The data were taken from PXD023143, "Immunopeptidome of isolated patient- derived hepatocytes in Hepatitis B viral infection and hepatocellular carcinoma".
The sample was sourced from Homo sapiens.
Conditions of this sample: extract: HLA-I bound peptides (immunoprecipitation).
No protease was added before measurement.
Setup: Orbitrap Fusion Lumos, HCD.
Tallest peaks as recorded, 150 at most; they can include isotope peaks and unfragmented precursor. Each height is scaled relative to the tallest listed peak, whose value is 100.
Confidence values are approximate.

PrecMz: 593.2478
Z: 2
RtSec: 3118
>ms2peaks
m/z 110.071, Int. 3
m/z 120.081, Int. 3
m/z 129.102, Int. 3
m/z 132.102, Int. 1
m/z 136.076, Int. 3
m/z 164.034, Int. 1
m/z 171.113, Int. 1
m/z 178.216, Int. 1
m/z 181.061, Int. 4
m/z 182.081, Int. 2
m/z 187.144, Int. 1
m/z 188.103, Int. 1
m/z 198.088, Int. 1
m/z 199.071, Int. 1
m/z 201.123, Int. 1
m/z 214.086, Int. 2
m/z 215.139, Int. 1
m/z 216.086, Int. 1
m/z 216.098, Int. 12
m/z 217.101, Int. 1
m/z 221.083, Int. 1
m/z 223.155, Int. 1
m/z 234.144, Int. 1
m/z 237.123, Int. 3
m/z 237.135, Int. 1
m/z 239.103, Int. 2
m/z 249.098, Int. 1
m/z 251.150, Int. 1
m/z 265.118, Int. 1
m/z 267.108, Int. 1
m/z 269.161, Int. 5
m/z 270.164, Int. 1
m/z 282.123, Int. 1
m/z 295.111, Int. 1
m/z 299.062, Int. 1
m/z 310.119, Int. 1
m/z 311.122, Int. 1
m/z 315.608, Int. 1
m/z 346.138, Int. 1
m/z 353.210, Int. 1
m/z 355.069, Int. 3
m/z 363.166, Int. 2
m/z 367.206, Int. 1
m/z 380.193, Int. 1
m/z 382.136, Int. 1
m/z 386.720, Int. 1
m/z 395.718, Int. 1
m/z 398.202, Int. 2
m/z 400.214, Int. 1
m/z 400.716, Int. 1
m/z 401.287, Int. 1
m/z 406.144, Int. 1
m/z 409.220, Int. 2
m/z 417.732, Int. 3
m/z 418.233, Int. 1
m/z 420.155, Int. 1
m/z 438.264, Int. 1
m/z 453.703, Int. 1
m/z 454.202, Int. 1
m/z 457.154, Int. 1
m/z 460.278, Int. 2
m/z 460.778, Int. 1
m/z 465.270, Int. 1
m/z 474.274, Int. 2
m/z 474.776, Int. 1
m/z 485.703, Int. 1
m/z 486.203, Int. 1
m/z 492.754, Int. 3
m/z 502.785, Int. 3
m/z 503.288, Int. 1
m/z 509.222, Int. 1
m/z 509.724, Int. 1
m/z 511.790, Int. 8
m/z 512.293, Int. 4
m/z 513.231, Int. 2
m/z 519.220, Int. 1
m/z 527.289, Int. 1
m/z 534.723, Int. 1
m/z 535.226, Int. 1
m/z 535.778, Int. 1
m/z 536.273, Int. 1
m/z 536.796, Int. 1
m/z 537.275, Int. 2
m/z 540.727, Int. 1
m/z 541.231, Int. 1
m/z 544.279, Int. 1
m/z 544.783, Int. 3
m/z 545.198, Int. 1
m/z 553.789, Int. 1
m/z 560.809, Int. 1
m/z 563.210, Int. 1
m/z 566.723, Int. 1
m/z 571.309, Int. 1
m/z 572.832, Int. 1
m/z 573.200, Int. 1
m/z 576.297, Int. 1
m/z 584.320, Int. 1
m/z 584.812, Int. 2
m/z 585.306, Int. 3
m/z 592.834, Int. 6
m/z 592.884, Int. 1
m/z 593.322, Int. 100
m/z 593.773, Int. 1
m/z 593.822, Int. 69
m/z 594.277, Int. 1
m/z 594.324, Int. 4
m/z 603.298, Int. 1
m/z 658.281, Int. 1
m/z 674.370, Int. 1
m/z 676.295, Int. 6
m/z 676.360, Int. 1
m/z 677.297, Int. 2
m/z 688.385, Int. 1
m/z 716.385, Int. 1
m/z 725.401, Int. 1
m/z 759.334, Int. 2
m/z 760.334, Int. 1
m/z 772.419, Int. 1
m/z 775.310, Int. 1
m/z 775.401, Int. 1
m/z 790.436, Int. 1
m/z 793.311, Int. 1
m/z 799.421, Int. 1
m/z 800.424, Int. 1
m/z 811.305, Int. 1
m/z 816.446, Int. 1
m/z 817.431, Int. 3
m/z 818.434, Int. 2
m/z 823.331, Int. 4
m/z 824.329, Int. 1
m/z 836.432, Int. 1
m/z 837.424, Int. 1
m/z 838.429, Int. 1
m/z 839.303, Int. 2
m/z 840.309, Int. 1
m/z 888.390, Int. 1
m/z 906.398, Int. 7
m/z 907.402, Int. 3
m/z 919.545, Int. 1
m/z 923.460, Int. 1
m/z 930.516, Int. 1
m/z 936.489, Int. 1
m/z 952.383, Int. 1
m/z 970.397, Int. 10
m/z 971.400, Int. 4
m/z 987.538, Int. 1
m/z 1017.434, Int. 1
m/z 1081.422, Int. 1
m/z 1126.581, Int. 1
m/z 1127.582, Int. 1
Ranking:
- SQFM[Oxidation]YDEHI [99%]
Formula: C52H72N12O18S; Error: +0.2 ppm; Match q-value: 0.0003; Protein match: WASH complex subunit 4 (WASHC4, Q2M389); Location: 854-862; Protein's organism: Homo sapiens; Precursor neutral mass: 1184.481 Da
Peak annotations:
- 216.098: b2
- 970.397: y7
- 906.398: y7-CH4SO
- 676.295: y5
- 269.161: y2
- 823.331: y6
- 971.400: y7 13C
- 907.402: y7-CH4SO 13C
- 136.076: imm. Y
- 110.071: imm. H
- 120.081: imm. F
- 398.202: y3
- 513.231: y4
- 677.297: y5 13C
- 759.334: y6-CH4SO
- 363.166: b3
- 545.198: int(YDEH)
- 199.071: b2-NH3
- 824.329: y6 13C
- 380.193: y3-H2O
- 486.203: y7 2+ 13C
- 485.703: y7 2+
- 540.727: y8-H2O 2+
- 1081.422: y8-NH3
- 952.383: y7-H2O
- 251.150: y2-H2O
- 188.103: a2
- 658.281: y5-H2O
- 573.200: int(FM[Oxidation]YD)
- 132.102: y1
- 454.202: y7-CH4SO 2+ 13C
- 270.164: y2 13C
- 198.088: b2-H2O
- 382.136: int(DEH)
- 217.101: b2 13C
- 760.334: y6-CH4SO 13C
- 541.231: y8-H2O 2+ 13C
- 453.703: y7-CH4SO 2+
- 346.138: b3-NH3